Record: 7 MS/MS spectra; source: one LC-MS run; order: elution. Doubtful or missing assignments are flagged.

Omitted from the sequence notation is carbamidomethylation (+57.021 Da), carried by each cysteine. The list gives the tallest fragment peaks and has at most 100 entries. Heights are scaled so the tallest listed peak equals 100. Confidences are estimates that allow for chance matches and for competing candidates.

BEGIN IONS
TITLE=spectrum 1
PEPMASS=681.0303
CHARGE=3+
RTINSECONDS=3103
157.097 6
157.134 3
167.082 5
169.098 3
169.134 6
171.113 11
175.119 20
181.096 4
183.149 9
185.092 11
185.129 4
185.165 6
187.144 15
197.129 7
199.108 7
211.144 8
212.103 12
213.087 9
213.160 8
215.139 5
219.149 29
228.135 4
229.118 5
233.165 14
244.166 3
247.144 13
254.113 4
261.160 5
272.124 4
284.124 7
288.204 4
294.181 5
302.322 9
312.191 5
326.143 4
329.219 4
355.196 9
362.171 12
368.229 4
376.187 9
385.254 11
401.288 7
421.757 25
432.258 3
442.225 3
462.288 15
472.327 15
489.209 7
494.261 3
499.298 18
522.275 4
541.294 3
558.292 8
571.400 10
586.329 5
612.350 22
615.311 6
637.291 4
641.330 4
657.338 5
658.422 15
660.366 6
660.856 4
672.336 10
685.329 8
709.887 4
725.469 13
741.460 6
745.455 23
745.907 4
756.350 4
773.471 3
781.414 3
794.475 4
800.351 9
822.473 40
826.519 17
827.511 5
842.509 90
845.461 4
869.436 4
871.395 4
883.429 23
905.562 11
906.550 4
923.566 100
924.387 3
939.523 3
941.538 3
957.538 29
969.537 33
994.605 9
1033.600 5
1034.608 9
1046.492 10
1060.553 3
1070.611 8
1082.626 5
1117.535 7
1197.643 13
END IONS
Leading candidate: FVDPVGGPNYAPTLLNPLR with an M+1 precursor (likely) or FVDPVGGPN[+0.9840]YAPTLLNPLR (unlikely)
A deamidated peptide is hard to tell from a heavier isotope of the unmodified one.
Fragment annotation (first sequence): y1 = 175.119, y2 = 288.204, y3 = 385.254, y4 = 499.298, y6 = 725.469, y7 = 826.519, y8 = 923.566, y8 2+ = 462.288, y9 = 994.605, b2 = 247.144, b3 = 362.171, b5 = 558.292, b6 = 615.311, b7 = 672.336, b9 = 883.429, b10 = 1046.492, b11 = 1117.535, y3-NH3 = 368.229, y8-H2O = 905.562, y8-NH3 = 906.550, a2 = 219.149, internal GGP = 212.103, internal PTL-H2O = 294.181, internal PTL = 312.191, internal GGPN = 326.143

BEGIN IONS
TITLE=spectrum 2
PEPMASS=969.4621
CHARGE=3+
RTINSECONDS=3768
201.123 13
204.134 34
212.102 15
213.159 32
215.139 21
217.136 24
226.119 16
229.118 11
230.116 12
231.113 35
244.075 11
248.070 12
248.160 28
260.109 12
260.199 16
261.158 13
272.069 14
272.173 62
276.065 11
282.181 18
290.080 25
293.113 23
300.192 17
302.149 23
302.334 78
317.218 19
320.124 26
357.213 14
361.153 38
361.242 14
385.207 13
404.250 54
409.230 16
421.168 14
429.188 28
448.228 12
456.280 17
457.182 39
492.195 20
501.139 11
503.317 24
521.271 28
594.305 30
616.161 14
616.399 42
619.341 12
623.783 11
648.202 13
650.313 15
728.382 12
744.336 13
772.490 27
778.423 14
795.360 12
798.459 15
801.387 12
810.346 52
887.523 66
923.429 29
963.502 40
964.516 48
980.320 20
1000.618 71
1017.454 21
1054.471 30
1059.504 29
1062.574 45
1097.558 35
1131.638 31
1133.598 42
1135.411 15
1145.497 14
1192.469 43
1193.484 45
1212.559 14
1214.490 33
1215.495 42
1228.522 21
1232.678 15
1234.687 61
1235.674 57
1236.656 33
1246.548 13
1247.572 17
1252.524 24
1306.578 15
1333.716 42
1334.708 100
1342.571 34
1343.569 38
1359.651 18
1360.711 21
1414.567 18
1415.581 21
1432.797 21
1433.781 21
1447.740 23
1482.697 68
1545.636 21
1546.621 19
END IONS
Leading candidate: ECNDDYKLDVYEQTMIDGVLVSLGK with an M+2 precursor (confident)
Fragment annotation: y2 = 204.134, y3 = 317.218, y4 = 404.250, y5 = 503.317, y6 = 616.399, y8 = 772.490, y9 = 887.523, y10 = 1000.618, y11 = 1131.638, y12 = 1232.678, b2 = 290.080, b10 = 1252.524, b11 = 1415.581, y3-NH3 = 300.192, b2-H2O = 272.069, b4-H2O = 501.139, b5-H2O = 616.161

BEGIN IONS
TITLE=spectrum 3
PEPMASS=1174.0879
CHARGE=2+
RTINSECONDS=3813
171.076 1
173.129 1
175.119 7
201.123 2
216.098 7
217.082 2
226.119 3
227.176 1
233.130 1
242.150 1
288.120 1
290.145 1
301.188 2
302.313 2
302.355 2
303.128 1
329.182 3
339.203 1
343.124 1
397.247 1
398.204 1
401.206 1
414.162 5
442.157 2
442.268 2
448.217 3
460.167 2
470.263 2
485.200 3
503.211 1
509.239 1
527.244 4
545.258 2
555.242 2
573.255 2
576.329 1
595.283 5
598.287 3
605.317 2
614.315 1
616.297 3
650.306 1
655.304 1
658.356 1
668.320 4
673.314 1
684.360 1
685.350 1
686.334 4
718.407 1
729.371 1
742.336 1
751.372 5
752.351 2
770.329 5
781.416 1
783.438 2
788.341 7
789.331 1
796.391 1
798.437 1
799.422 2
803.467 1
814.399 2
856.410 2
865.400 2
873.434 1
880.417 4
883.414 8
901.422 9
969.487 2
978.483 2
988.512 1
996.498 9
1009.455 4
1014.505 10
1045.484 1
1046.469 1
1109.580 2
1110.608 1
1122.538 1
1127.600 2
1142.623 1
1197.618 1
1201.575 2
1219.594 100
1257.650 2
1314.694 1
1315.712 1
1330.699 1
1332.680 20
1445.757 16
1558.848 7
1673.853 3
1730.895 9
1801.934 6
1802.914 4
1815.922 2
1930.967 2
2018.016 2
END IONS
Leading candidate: SGALSEAGDLLIPIEEGVFSADR with an M+1 precursor (probable)
Fragment annotation: y1 = 175.119, y2 = 290.145, y4 = 448.217, y5 = 595.283, y7 = 751.372, y8 = 880.417, y9 = 1009.455, y10 = 1122.538, y11 = 1219.594, y12 = 1332.680, y13 = 1445.757, y14 = 1558.848, y15 = 1673.853, y16 = 1730.895, y17 = 1801.934, y18 = 1930.967, y19 = 2018.016, b3 = 216.098, b4 = 329.182, b6 = 545.258, b7 = 616.297, b8 = 673.314, b9 = 788.341, b10 = 901.422, b11 = 1014.505, b12 = 1127.600, y11-H2O = 1201.575, b5-H2O = 398.204, b6-H2O = 527.244, b7-H2O = 598.287, b8-H2O = 655.304, b9-H2O = 770.329, b10-H2O = 883.414, b11-H2O = 996.498, b12-H2O = 1109.580, a4 = 301.188, a10 = 873.434, internal LS-CO = 173.129, internal LS = 201.123, internal SE = 217.082, internal LL = 227.176, internal GAL = 242.150, internal SEA = 288.120, internal ALSE = 401.206

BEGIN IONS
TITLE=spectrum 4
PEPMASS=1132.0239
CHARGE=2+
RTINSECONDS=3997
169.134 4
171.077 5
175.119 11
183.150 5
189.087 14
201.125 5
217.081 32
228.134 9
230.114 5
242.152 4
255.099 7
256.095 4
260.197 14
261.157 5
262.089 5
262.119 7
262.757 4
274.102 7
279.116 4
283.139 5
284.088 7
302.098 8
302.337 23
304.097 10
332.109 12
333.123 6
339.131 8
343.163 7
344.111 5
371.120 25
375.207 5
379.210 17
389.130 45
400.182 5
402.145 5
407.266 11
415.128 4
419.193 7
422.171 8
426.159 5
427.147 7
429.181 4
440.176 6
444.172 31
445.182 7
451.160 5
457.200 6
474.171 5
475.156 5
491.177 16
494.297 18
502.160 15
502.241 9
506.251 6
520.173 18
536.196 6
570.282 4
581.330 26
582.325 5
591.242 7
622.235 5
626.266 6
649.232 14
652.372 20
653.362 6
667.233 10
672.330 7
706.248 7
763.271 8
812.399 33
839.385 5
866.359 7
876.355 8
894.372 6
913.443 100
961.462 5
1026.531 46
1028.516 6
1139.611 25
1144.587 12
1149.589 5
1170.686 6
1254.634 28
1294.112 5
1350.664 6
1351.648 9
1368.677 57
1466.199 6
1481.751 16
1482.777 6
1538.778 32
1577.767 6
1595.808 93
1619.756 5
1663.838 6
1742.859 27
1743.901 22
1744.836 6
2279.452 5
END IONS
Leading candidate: SEGDMFGGLNDLITCASSFIK with an M+1 precursor (confident)
Fragment annotation: y2 = 260.197, y3 = 407.266, y4 = 494.297, y5 = 581.330, y6 = 652.372, y7 = 812.399, y8 = 913.443, y9 = 1026.531, y10 = 1139.611, y11 = 1254.634, y12 = 1368.677, y13 = 1481.751, y14 = 1538.778, y15 = 1595.808, y16 = 1742.859, b2 = 217.081, b3 = 274.102, b4 = 389.130, b5 = 520.173, b6 = 667.233, b9 = 894.372, y12-H2O = 1350.664, y12-NH3 = 1351.648, b3-H2O = 256.095, b4-H2O = 371.120, b5-H2O = 502.160, b6-H2O = 649.232, b7-H2O = 706.248, b8-H2O = 763.271, b9-H2O = 876.355, a2 = 189.087, internal LN = 228.134, internal FI = 261.157, internal FGG = 262.119, internal MF = 279.116, internal EGD-H2O = 284.088, internal EGD = 302.098, internal GDM = 304.097, internal TCA = 333.123, internal LND = 343.163, internal GLND = 400.182, internal GDMF = 451.160

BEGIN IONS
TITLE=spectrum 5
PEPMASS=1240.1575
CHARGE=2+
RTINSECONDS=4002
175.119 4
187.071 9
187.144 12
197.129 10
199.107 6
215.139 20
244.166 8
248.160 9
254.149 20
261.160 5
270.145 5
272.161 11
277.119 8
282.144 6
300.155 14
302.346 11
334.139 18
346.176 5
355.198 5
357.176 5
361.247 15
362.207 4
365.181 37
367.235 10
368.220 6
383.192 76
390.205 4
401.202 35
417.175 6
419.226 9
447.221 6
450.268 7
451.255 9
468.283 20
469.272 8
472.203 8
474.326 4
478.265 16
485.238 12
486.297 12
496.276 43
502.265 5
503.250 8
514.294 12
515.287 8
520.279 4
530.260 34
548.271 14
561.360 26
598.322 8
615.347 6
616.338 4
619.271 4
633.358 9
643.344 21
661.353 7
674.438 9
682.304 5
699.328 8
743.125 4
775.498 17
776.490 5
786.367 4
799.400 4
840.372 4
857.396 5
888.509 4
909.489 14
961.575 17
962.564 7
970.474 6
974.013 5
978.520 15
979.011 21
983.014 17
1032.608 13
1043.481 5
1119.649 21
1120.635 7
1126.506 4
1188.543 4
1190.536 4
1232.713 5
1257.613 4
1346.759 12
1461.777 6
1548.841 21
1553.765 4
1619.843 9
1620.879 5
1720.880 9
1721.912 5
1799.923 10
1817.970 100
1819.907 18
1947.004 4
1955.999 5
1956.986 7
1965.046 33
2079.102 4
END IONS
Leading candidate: EGITIFPTASDNLSAWTISILTK with an M+1 precursor (confident)
Fragment annotation: y2 = 248.160, y3 = 361.247, y4 = 474.326, y5 = 561.360, y6 = 674.438, y7 = 775.498, y8 = 961.575, y9 = 1032.608, y10 = 1119.649, y11 = 1232.713, y12 = 1346.759, y13 = 1461.777, y14 = 1548.841, y15 = 1619.843, y16 = 1720.880, y17 = 1817.970, y17 2+ = 909.489, y18 = 1965.046, y18 2+ = 983.014, b2 = 187.071, b3 = 300.155, b4 = 401.202, b5 = 514.294, b6 = 661.353, y17-H2O = 1799.923, y18-H2O = 1947.004, y18-H2O 2+ = 974.013, b3-H2O = 282.144, b4-H2O = 383.192, b5-H2O = 496.276, b6-H2O = 643.344, a3 = 272.161, a6 = 633.358, internal IT-CO = 187.144, internal IT-H2O = 197.129, internal PT = 199.107, internal IT = 215.139, internal IF = 261.160, internal PTA = 270.145, internal FPT = 346.176, internal PTAS = 357.176, internal TIF = 362.207, internal PTASD = 472.203

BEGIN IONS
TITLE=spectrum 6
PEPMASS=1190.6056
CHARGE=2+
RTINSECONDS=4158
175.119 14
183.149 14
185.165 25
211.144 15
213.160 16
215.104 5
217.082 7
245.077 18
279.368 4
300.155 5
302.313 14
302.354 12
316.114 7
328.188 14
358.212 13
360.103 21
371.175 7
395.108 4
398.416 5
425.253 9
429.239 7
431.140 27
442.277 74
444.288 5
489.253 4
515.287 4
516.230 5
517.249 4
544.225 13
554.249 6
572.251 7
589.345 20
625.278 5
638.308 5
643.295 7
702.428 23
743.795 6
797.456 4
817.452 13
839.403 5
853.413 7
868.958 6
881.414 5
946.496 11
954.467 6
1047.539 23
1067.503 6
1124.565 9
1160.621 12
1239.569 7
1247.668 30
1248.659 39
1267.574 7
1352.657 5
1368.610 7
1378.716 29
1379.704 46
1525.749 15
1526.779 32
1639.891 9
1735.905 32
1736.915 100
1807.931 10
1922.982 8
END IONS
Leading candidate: LVDEDAPLFMSLTEDLFPGLR with an M+2 precursor (confident)
Fragment annotation: y1 = 175.119, y4 = 442.277, y5 = 589.345, y6 = 702.428, y7 = 817.452, y8 = 946.496, y9 = 1047.539, y10 = 1160.621, y11 = 1247.668, y12 = 1378.716, y13 = 1525.749, y15 = 1735.905, b2 = 213.160, b3 = 328.188, b5 = 572.251, b6 = 643.295, y4-NH3 = 425.253, y20-NH3 2+ = 1124.565, b5-H2O = 554.249, b6-H2O = 625.278, a2 = 185.165, internal PL-CO = 183.149, internal PL = 211.144, internal VD = 215.104, internal DE-CO = 217.082, internal DE = 245.077, internal EDA = 316.114, internal PLF = 358.212, internal DED = 360.103, internal DEDA = 431.140, internal PLFM = 489.253, y15 iso1 = 1736.915

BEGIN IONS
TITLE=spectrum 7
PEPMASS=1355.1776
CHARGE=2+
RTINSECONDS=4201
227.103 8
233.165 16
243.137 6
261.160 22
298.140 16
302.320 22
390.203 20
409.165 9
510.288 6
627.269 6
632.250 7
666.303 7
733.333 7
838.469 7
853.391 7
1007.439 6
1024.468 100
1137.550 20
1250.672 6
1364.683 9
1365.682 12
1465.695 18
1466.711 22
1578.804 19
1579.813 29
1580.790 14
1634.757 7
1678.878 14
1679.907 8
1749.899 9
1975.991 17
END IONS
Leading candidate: FLEIDDPEAVLTN[+0.9840]LLPNFSCIMR with an M+1 precursor (probable)
Fragment annotation: y5 = 666.303, y8 = 1024.468, y9 = 1137.550, y11 = 1365.682, y12 = 1466.711, y13 = 1579.813, y14 = 1678.878, y15 = 1749.899, y17 = 1975.991, b2 = 261.160, b3 = 390.203, b6 = 733.333, y8-NH3 = 1007.439, a2 = 233.165, internal PE = 227.103, internal PEA = 298.140, internal PEAVL = 510.288

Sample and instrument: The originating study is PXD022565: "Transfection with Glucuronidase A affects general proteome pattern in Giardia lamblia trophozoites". The sample material stems from Giardia duodenalis assemblage B. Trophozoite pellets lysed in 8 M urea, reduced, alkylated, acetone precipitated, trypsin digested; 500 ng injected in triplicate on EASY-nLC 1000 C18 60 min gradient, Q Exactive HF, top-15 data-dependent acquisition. Sample conditions: strain: WBC6; material: trophozoites; genotype: wild type (untransfected); medium: modified TYI-S-33. The sample was digested using trypsin. Fragmentation: HCD; instrument: Q Exactive HF.